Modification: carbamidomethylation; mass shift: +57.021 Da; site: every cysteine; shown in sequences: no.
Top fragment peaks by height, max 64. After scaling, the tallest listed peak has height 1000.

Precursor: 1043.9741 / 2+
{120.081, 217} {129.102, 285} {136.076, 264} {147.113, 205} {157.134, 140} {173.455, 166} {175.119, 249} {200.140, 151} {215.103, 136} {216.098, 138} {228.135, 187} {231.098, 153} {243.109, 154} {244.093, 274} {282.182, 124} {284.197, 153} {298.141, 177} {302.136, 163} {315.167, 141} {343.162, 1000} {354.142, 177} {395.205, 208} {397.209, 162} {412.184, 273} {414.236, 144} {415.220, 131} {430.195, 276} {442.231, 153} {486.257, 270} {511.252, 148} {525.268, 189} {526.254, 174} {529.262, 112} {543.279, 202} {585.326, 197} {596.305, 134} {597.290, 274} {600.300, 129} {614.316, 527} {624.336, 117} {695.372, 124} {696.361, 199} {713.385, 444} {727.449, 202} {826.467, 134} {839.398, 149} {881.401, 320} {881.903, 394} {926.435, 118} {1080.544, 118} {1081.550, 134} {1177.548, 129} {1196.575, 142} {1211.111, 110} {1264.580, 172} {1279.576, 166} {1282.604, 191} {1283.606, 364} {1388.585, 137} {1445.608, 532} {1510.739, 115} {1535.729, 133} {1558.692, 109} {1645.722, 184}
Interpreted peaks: 120.081: imm(F); 129.102: y1-H2O; 147.113: y1; 215.103: b2; 315.167: a3; 343.162: b3; 414.236: a4; 430.195: int DQVS; 442.231: b4; 511.252: b5-H2O; 529.262: b5; 624.336: b6-H2O; 839.398: y7; 926.435: y8; 1388.585: y12; 1445.608: y13; 1558.692: y14; 1645.722: y15
Possible sequences:
- VDQVSIGSCTNSGFEDLMK (0.99)
Molecular formula: C86H139N23O33S2 | Error: -0.5 ppm | Intensity explained: 31% | Bonds covered: 9 of 18 | Precursor neutral mass: 2085.934 Da | Residues whose order the peaks leave open: V1-D2, S8-N11, G13-M18

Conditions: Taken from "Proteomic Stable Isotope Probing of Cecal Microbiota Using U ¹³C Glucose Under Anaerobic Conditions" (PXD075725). Experimental condition: organism: mouse cecal microbiota; treatment: 100% U-13C glucose labelling; medium: deoxygenated M9 medium with 0.3 g/L sodium thioglycolate; setting: anaerobic incubation. Enzyme: trypsin. For these measurements the instrument was Orbitrap Fusion Lumos and fragmentation was done by HCD.